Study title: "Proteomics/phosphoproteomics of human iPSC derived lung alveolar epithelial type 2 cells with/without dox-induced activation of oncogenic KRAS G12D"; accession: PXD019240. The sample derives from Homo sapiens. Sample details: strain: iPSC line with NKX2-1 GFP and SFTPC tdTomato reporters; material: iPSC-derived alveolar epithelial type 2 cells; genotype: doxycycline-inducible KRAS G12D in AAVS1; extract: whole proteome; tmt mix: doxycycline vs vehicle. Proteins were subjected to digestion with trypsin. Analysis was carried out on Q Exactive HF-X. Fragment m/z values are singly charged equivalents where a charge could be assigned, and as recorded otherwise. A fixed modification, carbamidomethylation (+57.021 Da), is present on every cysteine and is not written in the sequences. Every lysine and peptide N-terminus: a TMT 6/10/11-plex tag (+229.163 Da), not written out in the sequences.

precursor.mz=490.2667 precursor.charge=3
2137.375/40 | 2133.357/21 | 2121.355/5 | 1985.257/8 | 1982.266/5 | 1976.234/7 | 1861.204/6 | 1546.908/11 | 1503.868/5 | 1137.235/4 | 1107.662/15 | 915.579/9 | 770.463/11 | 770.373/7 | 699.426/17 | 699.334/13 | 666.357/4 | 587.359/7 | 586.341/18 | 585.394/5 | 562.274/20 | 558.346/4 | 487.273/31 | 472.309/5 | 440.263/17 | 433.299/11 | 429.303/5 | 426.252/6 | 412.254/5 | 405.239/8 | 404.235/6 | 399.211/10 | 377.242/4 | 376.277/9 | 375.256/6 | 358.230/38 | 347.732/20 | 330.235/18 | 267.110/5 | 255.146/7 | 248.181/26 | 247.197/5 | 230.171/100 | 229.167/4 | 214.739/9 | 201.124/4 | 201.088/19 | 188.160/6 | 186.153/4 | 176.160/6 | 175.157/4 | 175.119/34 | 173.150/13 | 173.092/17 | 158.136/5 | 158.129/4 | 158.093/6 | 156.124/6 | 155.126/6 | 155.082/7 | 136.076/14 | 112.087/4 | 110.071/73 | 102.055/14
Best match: QEVLAHYSHR
Certainty: 0.99
PTMs: only the fixed ones
Chemical formula: C62[13C]4H102N19[15N]O18
Precursor mass error: -0.2 ppm
Matched intensity: 51%
Observed mass: 1467.778 Da
Fragment assignments: 175.119 y1, 399.211 y3, 562.274 y4, 699.334 y5, 770.373 y6, 358.230 b1, 487.273 b2, 586.341 b3, 699.426 b4, 770.463 b5, 158.093 y1-NH3, 330.235 a1, 558.346 a3, 102.055 imm. E, 110.071 imm. H, 112.087 imm. R-NH3, 136.076 imm. Y, 230.171 intact tag